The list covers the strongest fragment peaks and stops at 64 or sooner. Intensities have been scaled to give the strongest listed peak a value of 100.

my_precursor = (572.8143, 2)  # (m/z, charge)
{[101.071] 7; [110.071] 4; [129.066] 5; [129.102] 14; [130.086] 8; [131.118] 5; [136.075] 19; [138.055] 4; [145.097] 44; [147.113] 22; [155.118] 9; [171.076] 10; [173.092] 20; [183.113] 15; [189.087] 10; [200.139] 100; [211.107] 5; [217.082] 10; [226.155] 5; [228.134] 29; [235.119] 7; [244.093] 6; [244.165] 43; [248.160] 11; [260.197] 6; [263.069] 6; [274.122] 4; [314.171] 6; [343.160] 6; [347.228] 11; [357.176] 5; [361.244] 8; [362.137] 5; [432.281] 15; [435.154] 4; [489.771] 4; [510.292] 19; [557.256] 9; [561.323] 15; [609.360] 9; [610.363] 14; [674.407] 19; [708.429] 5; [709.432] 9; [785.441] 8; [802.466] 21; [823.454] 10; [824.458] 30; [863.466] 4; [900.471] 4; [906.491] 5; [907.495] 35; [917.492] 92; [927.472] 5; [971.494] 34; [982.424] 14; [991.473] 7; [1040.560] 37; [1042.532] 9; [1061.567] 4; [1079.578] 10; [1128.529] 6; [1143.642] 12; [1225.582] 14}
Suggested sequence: NLDQLEALTK (99%)
Mods: none | Precursor error: +0.4 ppm | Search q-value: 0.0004 | Neutral mass: 1143.614 Da | Stretches of unproven order: N1-L2
Ions assigned: 101.071 = immonium Q, 129.102 = y1-H2O, 130.086 = y1-NH3, 147.113 = y1, 200.139 = a2, 211.107 = b2-NH3, 228.134 = b2, 248.160 = y2, 314.171 = int. LEA, 343.160 = b3, 357.176 = int. LDQ, 361.244 = y3, 432.281 = y4, 561.323 = y5, 674.407 = y6, 785.441 = y7-NH3, 802.466 = y7, 900.471 = y8-NH3, 917.492 = y8

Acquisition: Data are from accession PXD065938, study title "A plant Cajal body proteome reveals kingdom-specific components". The biological source of the sample is Nicotiana benthamiana. The sample: material: leaf nuclear fractions and isolated Cajal bodies; extract: fluorescence-activated sorted nuclei and particles, crosslink reversed; method: label-free, Orbitrap Exploris 480, top20 HCD; pooled peak list. Digestion: trypsin. Processing: isotope clusters collapsed and converted to charge 1; other peaks left as measured.